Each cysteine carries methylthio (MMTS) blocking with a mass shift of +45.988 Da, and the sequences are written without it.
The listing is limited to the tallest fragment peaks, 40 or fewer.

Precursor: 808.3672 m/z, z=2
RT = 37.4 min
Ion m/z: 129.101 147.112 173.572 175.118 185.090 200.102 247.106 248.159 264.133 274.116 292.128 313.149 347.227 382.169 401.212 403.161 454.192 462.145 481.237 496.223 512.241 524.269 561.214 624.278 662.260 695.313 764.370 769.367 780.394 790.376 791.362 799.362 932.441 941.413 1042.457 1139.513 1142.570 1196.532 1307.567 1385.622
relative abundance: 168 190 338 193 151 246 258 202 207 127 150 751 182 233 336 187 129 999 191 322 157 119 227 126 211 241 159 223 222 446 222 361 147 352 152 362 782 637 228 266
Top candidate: QYQGPTGDSSATFEK
Confidence: 0.99
Elemental formula: C69H102N18O27
Calculated mass: 1614.7162 Da
Bond coverage: 8 of 14
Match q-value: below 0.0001
Protein match: Neutral amino acid transporter B(0) (Slc1a5, P51912)
Taxon: Mus musculus
Neutral mass: 1614.720 Da
Order not fixed by the main ion series: Q1-Y2, G7-D8, S9-A11, T12-E14
Fragment ions: 129.10 [y_1-H2O+], 147.11 [y_1+], 264.13 [a_2+], 274.12 [b_2-H2O+], 292.13 [b_2+], 313.15 [int. GPTG], 403.16 [b_3-NH3+], 524.27 [y_4+], 769.37 [y_7+], 941.41 [y_9+], 1042.46 [y_10+], 1139.51 [y_11+], 1196.53 [y_12+], 1307.57 [y_13-NH3+]

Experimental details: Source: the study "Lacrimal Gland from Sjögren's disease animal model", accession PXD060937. Sample origin: Mus musculus. Experimental condition: material: lacrimal gland; strain: NOR/LtJ (NOD-derived); health: Sjögren's disease model (dry eye); time: 38 weeks of age; extract: urea lysate, S-Trap tryptic digest. Proteins were proteolysed with trypsin. Fragmentation: HCD; instrument: Orbitrap Fusion ETD.